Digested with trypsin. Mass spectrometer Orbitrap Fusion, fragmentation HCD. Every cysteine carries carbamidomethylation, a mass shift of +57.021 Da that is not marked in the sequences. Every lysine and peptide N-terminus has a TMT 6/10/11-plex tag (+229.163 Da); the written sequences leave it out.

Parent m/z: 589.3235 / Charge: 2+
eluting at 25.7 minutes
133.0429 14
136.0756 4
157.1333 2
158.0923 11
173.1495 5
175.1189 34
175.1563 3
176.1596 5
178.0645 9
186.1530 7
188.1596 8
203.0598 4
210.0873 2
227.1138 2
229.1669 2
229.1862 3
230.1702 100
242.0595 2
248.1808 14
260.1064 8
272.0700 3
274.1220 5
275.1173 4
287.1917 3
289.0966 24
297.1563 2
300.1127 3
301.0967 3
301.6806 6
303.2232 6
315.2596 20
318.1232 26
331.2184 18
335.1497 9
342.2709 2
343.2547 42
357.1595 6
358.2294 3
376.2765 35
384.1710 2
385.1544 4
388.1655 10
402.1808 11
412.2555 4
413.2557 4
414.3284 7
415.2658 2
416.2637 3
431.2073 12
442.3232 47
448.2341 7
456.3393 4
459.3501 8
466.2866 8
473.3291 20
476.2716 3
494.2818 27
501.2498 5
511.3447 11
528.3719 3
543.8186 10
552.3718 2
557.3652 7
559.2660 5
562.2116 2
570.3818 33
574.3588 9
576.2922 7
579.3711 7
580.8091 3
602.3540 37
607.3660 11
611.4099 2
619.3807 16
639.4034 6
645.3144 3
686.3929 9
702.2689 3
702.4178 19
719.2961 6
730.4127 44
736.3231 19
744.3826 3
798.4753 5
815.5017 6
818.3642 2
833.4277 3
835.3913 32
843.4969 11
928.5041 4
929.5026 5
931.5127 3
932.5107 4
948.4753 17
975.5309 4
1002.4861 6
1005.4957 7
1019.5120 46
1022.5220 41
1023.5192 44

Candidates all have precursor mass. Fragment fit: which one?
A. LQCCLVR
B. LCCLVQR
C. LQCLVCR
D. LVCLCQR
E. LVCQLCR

Answer: E, LVCQLCR. Matched ions (b and y): 3 for A, 3 for B, 5 for C, 7 for D and 11 for E.

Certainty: near certain, 99%
Peak annotations: 133.0429 = immonium C(cam) | 158.0923 = y(1)-NH3 | 175.1189 = y(1) | 230.1702 = intact tag | 315.2596 = a(1) | 318.1232 = y(2)-NH3 | 335.1497 = y(2) | 343.2547 = b(1) | 388.1655 = VCQ internal | 402.1808 = CQL internal | 414.3284 = a(2) | 431.2073 = y(3)-NH3 | 442.3232 = b(2) | 448.2341 = y(3) | 501.2498 = VCQL internal | 559.2660 = y(4)-NH3 | 562.2116 = CQLC internal | 574.3588 = a(3) | 576.2922 = y(4) | 580.8091 = precursor-NH3²⁺ | 602.3540 = b(3) | 702.4178 = a(4) | 719.2961 = y(5)-NH3 | 730.4127 = b(4) | 736.3231 = y(5) | 815.5017 = a(5) | 818.3642 = y(6)-NH3 | 835.3913 = y(6) | 843.4969 = b(5)